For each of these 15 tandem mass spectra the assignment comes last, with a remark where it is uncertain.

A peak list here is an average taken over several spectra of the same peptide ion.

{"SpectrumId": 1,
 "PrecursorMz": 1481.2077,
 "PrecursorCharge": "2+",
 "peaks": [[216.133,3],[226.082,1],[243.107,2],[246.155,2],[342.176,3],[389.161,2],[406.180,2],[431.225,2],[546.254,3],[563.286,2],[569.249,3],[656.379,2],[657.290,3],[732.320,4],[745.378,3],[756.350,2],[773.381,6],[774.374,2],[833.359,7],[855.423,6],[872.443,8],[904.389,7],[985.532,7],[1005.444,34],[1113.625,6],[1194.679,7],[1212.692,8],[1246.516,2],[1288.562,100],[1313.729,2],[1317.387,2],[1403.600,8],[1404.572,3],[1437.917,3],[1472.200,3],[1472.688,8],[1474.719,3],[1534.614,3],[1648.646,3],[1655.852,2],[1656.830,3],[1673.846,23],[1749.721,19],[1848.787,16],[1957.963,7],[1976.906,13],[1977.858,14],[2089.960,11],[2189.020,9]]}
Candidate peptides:
* DTSKNQVVLKVTNMDPADTATYYC(cam)AR - confident
Mods: carbamidomethylation on C24; Intensity explained: 90%; Backbone bonds with an ion: 17 of 25; Order not shown by the fragments: D1-N5, Q6-V7, P16-D18, A25-R26
Fragment matches: 246.16 [y2]; 406.18 [y3]; 569.25 [y4]; 732.32 [y5]; 833.36 [y6]; 904.39 [y7]; 1005.44 [y8]; 1288.56 [y11]; 1403.60 [y12]; 1534.61 [y13]; 1648.65 [y14]; 1749.72 [y15]; 1848.79 [y16]; 1976.91 [y17]; 2089.96 [y18]; 2189.02 [y19]; 546.25 [b5]; 773.38 [b7]; 872.44 [b8]; 985.53 [b9]; 1113.63 [b10]; 1212.69 [b11]; 1313.73 [b12]; 1673.85 [b15]; 389.16 [y3-NH3]; 657.29 [b6-NH3]; 756.35 [b7-NH3]; 855.42 [b8-NH3]; 1194.68 [b11-H2O]; 1655.85 [b15-H2O]; 1656.83 [b15-NH3]; 745.38 [a7]; 1472.20 [parent-H2O^2]; 1472.69 [parent-NH3^2]; 216.13 [int(SK)]; 243.11 [int(NQ)]; 342.18 [int(NQV)]; 431.23 [int(TSKN)]; 774.37 [b7+i]

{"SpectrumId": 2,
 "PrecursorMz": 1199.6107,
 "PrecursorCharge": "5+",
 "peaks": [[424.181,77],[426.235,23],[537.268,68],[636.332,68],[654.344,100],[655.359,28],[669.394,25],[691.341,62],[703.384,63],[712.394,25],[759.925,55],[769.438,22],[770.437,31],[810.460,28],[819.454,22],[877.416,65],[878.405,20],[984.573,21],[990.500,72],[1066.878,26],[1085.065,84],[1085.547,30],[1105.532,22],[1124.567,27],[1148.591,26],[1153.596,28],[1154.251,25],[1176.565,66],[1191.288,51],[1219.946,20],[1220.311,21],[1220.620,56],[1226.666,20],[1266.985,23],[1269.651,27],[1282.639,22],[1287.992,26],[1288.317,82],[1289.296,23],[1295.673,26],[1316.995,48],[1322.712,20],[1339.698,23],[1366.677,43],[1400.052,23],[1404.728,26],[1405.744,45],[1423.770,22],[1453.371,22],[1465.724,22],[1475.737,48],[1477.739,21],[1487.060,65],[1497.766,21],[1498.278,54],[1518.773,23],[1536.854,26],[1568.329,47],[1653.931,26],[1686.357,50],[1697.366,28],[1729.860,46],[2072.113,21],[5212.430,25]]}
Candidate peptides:
* ESGPALVKPTQTLTLTC(cam)TFSGFSLSTAGM(ox)SVGWIRQPPGKALEWLADIWWDDKK - probable
Mods: carbamidomethylation on C17 and oxidation on M29; Intensity explained: 55%; Backbone bonds with an ion: 18 of 53; Order not shown by the fragments: E1-V7, K8-L13, C17-F19, G21-F22, S23-A27, G28-M29, S30-V31, G32-R35, Q36-E43, W44-L45, W50-K54
Fragment matches: 691.34 [y5]; 877.42 [y6]; 990.50 [y7]; 1105.53 [y8]; 1176.57 [y9]; 1475.74 [y11]; 1148.59 [y19^2]; 1404.73 [y23^2]; 1497.77 [y25^2]; 1066.88 [y27^3]; 1219.95 [y32^3]; 1287.99 [y34^3]; 1317.00 [y35^3]; 654.34 [b7]; 1322.71 [b13]; 1423.77 [b14]; 712.39 [b14^2]; 1536.85 [b15]; 819.45 [b16^2]; 424.18 [b5-H2O]; 537.27 [b6-H2O]; 636.33 [b7-H2O]; 1405.74 [b14-H2O]; 703.38 [b14-H2O^2]; 759.93 [b15-H2O^2]; 810.46 [b16-H2O^2]; 655.36 [b7+i]; 878.41 [y6+i]; 1288.32 [y34^3+i]; 1498.28 [y25^2+i]

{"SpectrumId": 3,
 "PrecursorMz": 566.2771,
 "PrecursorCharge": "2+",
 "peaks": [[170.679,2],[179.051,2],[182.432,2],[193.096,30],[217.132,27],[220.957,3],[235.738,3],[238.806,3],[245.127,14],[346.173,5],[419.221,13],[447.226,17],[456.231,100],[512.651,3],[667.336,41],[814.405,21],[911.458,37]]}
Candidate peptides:
* GYPFTFGGGTK - probable
Mods: none; Intensity explained: 94%; Backbone bonds with an ion: 4 of 10; Order not shown by the fragments: G1-Y2, T5-F6, G7-K11
Fragment matches: 419.22 [y5]; 667.34 [y7]; 814.41 [y8]; 911.46 [y9]; 456.23 [y9^2]; 447.23 [y9-H2O^2]; 193.10 [a2]; 217.13 [int(PF-CO)]; 245.13 [int(PF)]; 346.17 [int(PFT)]

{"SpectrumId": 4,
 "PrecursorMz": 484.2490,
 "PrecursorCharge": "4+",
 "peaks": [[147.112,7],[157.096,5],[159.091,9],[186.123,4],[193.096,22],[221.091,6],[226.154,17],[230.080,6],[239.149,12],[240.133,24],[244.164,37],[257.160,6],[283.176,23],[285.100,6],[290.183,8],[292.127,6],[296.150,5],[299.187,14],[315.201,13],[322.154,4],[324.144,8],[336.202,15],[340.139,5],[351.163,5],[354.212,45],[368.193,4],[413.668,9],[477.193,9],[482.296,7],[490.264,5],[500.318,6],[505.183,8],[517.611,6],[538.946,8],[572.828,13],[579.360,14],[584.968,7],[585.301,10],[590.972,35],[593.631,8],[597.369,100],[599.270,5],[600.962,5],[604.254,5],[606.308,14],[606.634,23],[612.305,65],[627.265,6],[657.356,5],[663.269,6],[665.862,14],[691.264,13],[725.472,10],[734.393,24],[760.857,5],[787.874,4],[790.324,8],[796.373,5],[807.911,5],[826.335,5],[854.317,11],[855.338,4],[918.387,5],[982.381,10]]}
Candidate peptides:
* VGYM(ox)HWYQQKPGKAPK - probable
Mods: oxidation on M4; Intensity explained: 62%; Backbone bonds with an ion: 12 of 15; Order not shown by the fragments: Y7-Q9, G12-K13
Fragment matches: 147.11 [y1]; 244.16 [y2]; 315.20 [y3]; 500.32 [y5]; 597.37 [y6]; 299.19 [y6^2]; 725.47 [y7]; 572.83 [y10^2]; 665.86 [y11^2]; 734.39 [y12^2]; 807.91 [y13^2]; 538.95 [y13^3]; 612.31 [y15^3]; 157.10 [b2]; 604.25 [b5]; 790.32 [b6]; 226.15 [y2-H2O]; 657.36 [y11-NH3^2]; 186.12 [int(GK)]; 193.10 [int(GY-CO)]; 221.09 [int(GY)]; 257.16 [int(QK)]; 283.18 [int(KPG)]; 285.10 [int(M(ox)H)]; 292.13 [int(YQ)]; 296.15 [int(HW-CO)]; 324.14 [int(HW)]; 354.21 [int(QKP)]; 505.18 [int(GYM(ox)H)]; 159.09 [imm W]

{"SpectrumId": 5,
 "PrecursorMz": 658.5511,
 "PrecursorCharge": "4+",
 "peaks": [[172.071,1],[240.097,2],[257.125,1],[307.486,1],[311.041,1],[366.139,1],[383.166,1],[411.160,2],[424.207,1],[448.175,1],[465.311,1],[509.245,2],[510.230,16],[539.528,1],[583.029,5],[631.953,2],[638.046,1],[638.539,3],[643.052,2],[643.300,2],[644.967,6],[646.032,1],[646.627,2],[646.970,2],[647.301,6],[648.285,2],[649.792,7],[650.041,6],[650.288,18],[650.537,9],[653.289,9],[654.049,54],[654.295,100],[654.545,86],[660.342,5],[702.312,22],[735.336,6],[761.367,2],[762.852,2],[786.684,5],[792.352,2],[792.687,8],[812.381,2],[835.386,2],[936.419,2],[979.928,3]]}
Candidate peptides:
* QQGNVFSC(cam)SVM(ox)HEALHNHYTQK - possible
* QQGNVFSC(cam)SVMH(ox)EALHNHYTQK - unlikely
* QQGNVFSC(cam)SVMHEALH(ox)NHYTQK - unlikely
* QQGNVFSC(cam)SVMHEALHNH(ox)YTQK - unlikely
Fragment matches for the leading candidate: 762.85 [y12^2]; 812.38 [y13^2]; 653.29 [y16^3]; 702.31 [y17^3]; 735.34 [y18^3]; 792.35 [y20^3]; 257.13 [b2]; 761.37 [b7]; 240.10 [b2-NH3]; 411.16 [b4-NH3]; 509.25 [b5-H2O]; 510.23 [b5-NH3]; 654.05 [parent-H2O^4]; 654.30 [parent-NH3^4]; 172.07 [int(GN)]; 654.55 [parent-NH3^4+i]

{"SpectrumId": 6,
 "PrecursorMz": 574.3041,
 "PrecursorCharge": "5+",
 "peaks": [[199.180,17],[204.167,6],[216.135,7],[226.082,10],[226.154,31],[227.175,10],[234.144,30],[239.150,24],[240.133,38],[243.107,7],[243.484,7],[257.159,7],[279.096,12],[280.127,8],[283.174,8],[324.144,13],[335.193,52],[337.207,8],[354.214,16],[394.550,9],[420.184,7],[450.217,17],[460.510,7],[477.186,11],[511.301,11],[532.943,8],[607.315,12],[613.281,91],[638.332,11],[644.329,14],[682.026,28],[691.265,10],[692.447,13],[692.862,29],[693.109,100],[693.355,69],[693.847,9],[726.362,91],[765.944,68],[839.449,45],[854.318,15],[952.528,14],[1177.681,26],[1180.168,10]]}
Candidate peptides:
* VGYM(ox)HWYQQKPGKAPKLLIYDTSK - possible
* VGYMHW(ox)YQQKPGKAPKLLIYDTSK - unlikely
* VGYMH(ox)WYQQKPGKAPKLLIYDTSK - unlikely
Fragment matches for the leading candidate: 234.14 [y2]; 335.19 [y3]; 450.22 [y4]; 613.28 [y5]; 726.36 [y6]; 839.45 [y7]; 952.53 [y8]; 1177.68 [y10]; 765.94 [y14^2]; 216.14 [y2-H2O]; 199.18 [int(LL-CO)]; 226.15 [int(KP)]; 227.18 [int(LL)]; 257.16 [int(QK)]; 279.10 [int(YD)]; 283.17 [int(KPG)]; 324.14 [int(HW)]; 354.21 [int(QKP)]; 420.18 [int(YQQ)]

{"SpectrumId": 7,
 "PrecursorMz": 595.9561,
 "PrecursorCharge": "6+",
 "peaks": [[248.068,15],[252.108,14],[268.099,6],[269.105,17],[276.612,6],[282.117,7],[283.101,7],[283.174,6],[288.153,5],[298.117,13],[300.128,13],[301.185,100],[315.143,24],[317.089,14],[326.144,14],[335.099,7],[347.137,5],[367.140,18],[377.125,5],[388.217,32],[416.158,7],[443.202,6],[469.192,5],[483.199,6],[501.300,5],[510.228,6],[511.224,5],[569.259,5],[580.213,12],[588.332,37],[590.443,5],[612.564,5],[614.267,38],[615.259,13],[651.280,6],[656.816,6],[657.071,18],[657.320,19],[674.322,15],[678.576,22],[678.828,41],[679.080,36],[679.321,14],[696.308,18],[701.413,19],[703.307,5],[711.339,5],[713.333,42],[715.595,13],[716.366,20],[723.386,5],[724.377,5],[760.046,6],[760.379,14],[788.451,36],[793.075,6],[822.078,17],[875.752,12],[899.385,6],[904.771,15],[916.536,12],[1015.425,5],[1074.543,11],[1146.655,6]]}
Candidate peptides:
* WQQGNVFSC(cam)SVMHEALHNHYTQKSLSLSPGK - confident
Mods: carbamidomethylation on C9; Intensity explained: 59%; Backbone bonds with an ion: 16 of 30; Order not shown by the fragments: W1-Q2, G4-N5, F7-C9, H13-N18, H19-Q22, P29-K31
Fragment matches: 301.19 [y3]; 388.22 [y4]; 501.30 [y5]; 588.33 [y6]; 701.41 [y7]; 788.45 [y8]; 916.54 [y9]; 723.39 [y13^2]; 716.37 [y19^3]; 760.05 [y20^3]; 793.08 [y21^3]; 822.08 [y22^3]; 315.14 [b2]; 443.20 [b3]; 614.27 [b5]; 713.33 [b6]; 283.17 [y3-H2O]; 298.12 [b2-NH3]; 483.20 [b4-NH3]; 696.31 [b6-NH3]; 248.07 [int(SC(cam))]; 252.11 [int(HN)]; 269.11 [int(MH)]; 288.15 [int(SLS)]; 300.13 [int(QGN)]; 317.09 [int(SC(cam)S-H2O)]; 335.10 [int(SC(cam)S)]; 347.14 [int(C(cam)SV)]; 760.38 [y20^3+i]

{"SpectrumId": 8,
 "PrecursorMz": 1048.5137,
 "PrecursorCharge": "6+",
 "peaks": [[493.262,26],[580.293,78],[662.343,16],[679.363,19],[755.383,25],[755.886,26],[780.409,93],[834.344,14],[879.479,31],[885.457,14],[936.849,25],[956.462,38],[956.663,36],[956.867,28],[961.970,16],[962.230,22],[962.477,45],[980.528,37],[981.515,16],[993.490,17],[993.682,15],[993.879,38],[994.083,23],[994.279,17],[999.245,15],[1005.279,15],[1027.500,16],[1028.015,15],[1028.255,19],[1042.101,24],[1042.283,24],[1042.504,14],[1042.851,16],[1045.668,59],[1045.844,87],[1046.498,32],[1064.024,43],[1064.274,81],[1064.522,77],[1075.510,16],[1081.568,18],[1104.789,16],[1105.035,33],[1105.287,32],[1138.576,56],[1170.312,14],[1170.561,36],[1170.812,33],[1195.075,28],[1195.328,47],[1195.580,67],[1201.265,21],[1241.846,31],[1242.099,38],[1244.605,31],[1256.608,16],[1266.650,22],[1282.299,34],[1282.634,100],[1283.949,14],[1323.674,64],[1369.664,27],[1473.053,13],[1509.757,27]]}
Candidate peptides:
* LTISKDTSKNQVVLKVTNMDPADTATYYC(cam)ARDMIFNFYFDVWGQGTTVTVSSASTK - possible
Fragment matches: 493.26 [y5]; 580.29 [y6]; 679.36 [y7]; 780.41 [y8]; 879.48 [y9]; 980.53 [y10]; 1081.57 [y11]; 1266.65 [y13]; 1323.67 [y14]; 662.34 [y14^2]; 1509.76 [y15]; 755.38 [y15^2]; 1244.61 [b33^3]; 1282.30 [b34^3]; 1045.67 [parent-NH3^6]; 755.89 [y15^2+i]; 981.52 [y10+i]; 1045.84 [parent-NH3^6+i]; 1282.63 [b34^3+i]

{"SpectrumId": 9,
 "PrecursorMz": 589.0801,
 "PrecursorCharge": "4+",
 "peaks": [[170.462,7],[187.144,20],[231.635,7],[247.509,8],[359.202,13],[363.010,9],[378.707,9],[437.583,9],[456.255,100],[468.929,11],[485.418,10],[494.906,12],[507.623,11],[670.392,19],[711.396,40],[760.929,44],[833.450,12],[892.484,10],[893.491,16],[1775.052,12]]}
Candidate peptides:
* TISKAKGQPREPQVYTLPPSR - probable
Mods: none; Intensity explained: 68%; Backbone bonds with an ion: 5 of 20; Order not shown by the fragments: T1-Q13, T16-L17, P19-R21
Fragment matches: 359.20 [y3]; 456.26 [y4]; 670.39 [y6]; 833.45 [y7]; 711.40 [b13^2]; 760.93 [b14^2]; 507.62 [b14^3]; 187.14 [a2]

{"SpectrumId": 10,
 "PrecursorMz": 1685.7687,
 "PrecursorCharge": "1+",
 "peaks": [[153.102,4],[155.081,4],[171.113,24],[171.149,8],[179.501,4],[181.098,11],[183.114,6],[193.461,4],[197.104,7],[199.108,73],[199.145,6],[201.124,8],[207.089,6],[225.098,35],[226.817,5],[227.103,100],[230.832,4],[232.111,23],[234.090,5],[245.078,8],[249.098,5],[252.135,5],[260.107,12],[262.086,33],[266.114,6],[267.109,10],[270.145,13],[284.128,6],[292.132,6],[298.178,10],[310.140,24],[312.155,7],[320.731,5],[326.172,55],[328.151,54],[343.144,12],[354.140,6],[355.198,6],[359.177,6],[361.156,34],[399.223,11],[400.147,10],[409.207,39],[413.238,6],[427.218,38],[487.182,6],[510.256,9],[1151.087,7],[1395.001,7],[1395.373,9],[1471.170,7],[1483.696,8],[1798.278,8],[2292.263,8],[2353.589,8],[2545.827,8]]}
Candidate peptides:
* TPEVTC(cam)VVVDVSHED - probable
Mods: carbamidomethylation on C6; Intensity explained: 40%; Backbone bonds with an ion: 5 of 14; Order not shown by the fragments: T1-P2, T5-V11, H13-D15
Fragment matches: 400.15 [y3]; 487.18 [y4]; 199.11 [b2]; 328.15 [b3]; 427.22 [b4]; 245.08 [y2-H2O]; 171.11 [a2]; 399.22 [a4]; 326.17 [int(PEV)]; 343.14 [int(VTC(cam)-H2O)]; 354.14 [int(SHE)]; 359.18 [int(C(cam)VV)]; 361.16 [int(VTC(cam))]; 413.24 [int(VVVD)]

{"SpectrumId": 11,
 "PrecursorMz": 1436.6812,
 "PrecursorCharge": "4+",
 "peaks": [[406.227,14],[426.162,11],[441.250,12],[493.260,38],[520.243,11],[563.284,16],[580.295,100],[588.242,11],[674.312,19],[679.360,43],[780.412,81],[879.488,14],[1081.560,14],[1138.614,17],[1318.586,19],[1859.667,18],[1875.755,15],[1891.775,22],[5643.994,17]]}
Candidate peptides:
* DTSKNQVVLKVTNMDPADTATYYC(cam)ARDMIFNFYFDVWGQGTTVTVSSASTK - possible
Fragment matches: 406.23 [y4]; 493.26 [y5]; 580.30 [y6]; 679.36 [y7]; 780.41 [y8]; 879.49 [y9]; 1081.56 [y11]; 1138.61 [y12]; 674.31 [b6]; 563.28 [y6-NH3]; 426.16 [int(YFD)]; 441.25 [int(NQVV)]

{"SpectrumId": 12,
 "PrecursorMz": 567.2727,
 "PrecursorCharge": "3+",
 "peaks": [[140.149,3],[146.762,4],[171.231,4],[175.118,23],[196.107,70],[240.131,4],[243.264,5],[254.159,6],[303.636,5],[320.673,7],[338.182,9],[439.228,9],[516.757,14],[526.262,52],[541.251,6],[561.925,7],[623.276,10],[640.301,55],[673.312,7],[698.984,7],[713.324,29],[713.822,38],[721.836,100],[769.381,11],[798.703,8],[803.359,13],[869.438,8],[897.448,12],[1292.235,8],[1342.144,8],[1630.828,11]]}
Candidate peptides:
* TK(fo)PREEQYNSTYR - possible
* T(fo)KPREEQYNSTYR - unlikely
* (fo)-TKPREEQYNSTYR - unlikely
Fragment matches for the leading candidate: 175.12 [y1]; 338.18 [y2]; 439.23 [y3]; 526.26 [y4]; 640.30 [y5]; 803.36 [y6]; 673.31 [y10^2]; 721.84 [y11^2]; 320.67 [b5^2]; 769.38 [b6]; 897.45 [b7]; 623.28 [y5-NH3]; 713.32 [y11-NH3^2]; 240.13 [b2-H2O]; 869.44 [a7]; 254.16 [int(PR)]; 713.82 [y11-NH3^2+i]

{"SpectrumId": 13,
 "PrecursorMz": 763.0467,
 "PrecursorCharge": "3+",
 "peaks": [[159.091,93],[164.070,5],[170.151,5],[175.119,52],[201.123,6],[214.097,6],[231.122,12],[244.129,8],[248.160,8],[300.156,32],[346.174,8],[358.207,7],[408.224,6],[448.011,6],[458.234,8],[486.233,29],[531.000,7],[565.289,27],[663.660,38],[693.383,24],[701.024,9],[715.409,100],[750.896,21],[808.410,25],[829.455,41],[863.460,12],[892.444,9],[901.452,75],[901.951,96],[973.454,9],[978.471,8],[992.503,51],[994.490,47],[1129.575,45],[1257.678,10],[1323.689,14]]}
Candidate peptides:
* ADIWWDDKKHYNPSLKDR - confident
Mods: none; Intensity explained: 85%; Backbone bonds with an ion: 12 of 17; Order not shown by the fragments: A1-D2, P13-D17
Fragment matches: 175.12 [y1]; 715.41 [y6]; 358.21 [y6^2]; 829.46 [y7]; 992.50 [y8]; 1129.58 [y9]; 565.29 [y9^2]; 1257.68 [y10]; 693.38 [y11^2]; 750.90 [y12^2]; 808.41 [y13^2]; 901.45 [y14^2]; 994.49 [y15^2]; 701.02 [y16^3]; 300.16 [b3]; 486.23 [b4]; 892.44 [y14-H2O^2]; 458.23 [a4]; 201.12 [int(SL)]; 244.13 [int(DK)]; 159.09 [imm W]; 901.95 [y14^2+i]

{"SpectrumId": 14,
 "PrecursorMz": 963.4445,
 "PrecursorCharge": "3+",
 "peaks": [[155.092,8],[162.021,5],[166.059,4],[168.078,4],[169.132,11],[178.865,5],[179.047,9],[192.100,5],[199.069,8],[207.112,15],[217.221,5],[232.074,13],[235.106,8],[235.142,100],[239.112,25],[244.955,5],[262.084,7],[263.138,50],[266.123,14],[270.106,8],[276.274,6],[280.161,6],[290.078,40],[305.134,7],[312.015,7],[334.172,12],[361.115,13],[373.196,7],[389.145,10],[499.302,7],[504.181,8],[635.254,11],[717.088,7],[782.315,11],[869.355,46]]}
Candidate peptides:
* VYAC(cam)EVTHQGLSSPVTK(hex)SFNRGEC(cam) - probable
Mods: carbamidomethylation on C4, a hexose on K17 and carbamidomethylation on C24; Intensity explained: 76%; Backbone bonds with an ion: 6 of 23; Order not shown by the fragments: V1-Y2, C4-K17, N20-E23
Fragment matches: 179.05 [y1]; 635.25 [y5]; 782.32 [y6]; 869.36 [y7]; 263.14 [b2]; 334.17 [b3]; 290.08 [y2-H2O]; 504.18 [y4-NH3]; 235.14 [a2]; 207.11 [int(YA-CO)]; 232.07 [int(AC(cam))]; 235.11 [int(YA)]; 239.11 [int(TH)]; 266.12 [int(HQ)]; 361.12 [int(AC(cam)E)]; 389.15 [int(C(cam)EV)]

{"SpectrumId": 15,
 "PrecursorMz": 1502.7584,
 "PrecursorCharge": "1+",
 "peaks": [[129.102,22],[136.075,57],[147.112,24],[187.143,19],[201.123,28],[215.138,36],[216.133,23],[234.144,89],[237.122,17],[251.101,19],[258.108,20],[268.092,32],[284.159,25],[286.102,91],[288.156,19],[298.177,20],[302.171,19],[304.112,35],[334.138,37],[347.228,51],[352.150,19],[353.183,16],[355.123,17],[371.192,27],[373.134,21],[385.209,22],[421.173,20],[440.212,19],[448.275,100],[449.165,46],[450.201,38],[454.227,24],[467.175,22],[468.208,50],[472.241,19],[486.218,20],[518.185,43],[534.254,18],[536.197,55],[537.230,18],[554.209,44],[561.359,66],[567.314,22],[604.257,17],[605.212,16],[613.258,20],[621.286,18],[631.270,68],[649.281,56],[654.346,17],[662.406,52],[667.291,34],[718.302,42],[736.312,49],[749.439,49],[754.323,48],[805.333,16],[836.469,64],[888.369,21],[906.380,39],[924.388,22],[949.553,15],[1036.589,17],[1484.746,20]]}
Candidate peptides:
* DSTYSLSSTLTLSK - confident
Mods: none; Intensity explained: 53%; Backbone bonds with an ion: 11 of 13; Order not shown by the fragments: D1-T3
Fragment matches: 147.11 [y1]; 234.14 [y2]; 347.23 [y3]; 448.28 [y4]; 561.36 [y5]; 662.41 [y6]; 749.44 [y7]; 836.47 [y8]; 949.55 [y9]; 1036.59 [y10]; 304.11 [b3]; 467.18 [b4]; 554.21 [b5]; 667.29 [b6]; 754.32 [b7]; 129.10 [y1-H2O]; 216.13 [y2-H2O]; 736.31 [b7-H2O]; 924.39 [b9-H2O]; 1484.75 [parent-H2O]; 187.14 [int(TL-CO)]; 201.12 [int(SL)]; 215.14 [int(TL)]; 251.10 [int(YS)]; 284.16 [int(STL-H2O)]; 288.16 [int(SLS)]; 302.17 [int(STL)]; 334.14 [int(STY-H2O)]; 352.15 [int(STY)]; 136.08 [imm Y]

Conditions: The technique used to fragment the peptides was HCD.